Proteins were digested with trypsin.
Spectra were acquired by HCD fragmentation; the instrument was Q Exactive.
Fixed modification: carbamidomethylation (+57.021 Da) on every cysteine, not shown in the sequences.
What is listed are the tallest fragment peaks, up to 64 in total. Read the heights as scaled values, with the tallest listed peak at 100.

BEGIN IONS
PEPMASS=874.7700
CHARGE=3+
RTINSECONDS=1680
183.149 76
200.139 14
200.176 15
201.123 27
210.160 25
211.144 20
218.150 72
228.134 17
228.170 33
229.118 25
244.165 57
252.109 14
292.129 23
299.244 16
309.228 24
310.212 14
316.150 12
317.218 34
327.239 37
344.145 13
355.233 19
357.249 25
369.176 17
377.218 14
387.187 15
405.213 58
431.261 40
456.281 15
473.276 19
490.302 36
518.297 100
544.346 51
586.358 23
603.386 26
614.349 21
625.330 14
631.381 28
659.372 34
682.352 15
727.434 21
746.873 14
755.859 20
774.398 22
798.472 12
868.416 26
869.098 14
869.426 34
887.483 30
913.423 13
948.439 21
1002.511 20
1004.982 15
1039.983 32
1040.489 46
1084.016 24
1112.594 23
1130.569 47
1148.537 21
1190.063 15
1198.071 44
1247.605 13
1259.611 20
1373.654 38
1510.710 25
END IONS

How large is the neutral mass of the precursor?
2621.288 Da, where the mass equals 3 times (m/z − 1.00728).

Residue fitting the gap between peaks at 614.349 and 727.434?
The spacing of 113.085 matches leucine or isoleucine (L/I), whose residue mass is 113.084.

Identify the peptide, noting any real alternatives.
KVVESAIANAEHNEGADIDDLNVAK (0.99)

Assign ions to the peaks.
  218.150 y2
  317.218 y3
  431.261 y4
  544.346 y5
  659.372 y6
  774.398 y7
  887.483 y8
  1002.511 y9
  1130.569 y11
  1259.611 y12
  1373.654 y13
  1510.710 y14
  755.859 y14²⁺
  948.439 y18²⁺
  1004.982 y19²⁺
  1084.016 y21²⁺
  1148.537 y22²⁺
  1198.071 y23²⁺
  1247.605 y24²⁺
  228.170 b2
  327.239 b3
  456.281 b4
  614.349 b6
  727.434 b7
  798.472 b8
  1112.594 b11
  625.330 b12²⁺
  682.352 b13²⁺
  746.873 b14²⁺
  868.416 b17²⁺
  1039.983 b20²⁺
  200.139 y2-H2O
  201.123 y2-NH3
  210.160 b2-H2O
  211.144 b2-NH3
  309.228 b3-H2O
  310.212 b3-NH3
  200.176 a2
  299.244 a3
  586.358 a6
  869.098 precursor-NH3³⁺
  228.134 int(LN)
  229.118 int(VE)
  252.109 int(HN)
  316.150 int(VES)
  344.145 int(DID)
  387.187 int(VESA)
  869.426 precursor-NH3³⁺ iso1
  1040.489 b20²⁺ iso1

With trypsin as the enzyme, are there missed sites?
1 left uncut: after K1.

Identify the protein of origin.
Large ribosomal subunit protein uL22 (rplV, B6EPT0), residues 49 to 73.

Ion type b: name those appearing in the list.
b2, b3, b4, b6, b7, b8, b11, b12, b13, b14, b17 and b20.

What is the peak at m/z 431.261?
Identity of m/z 431.261: y4 - the last 4 residues (NVAK), charge 1+.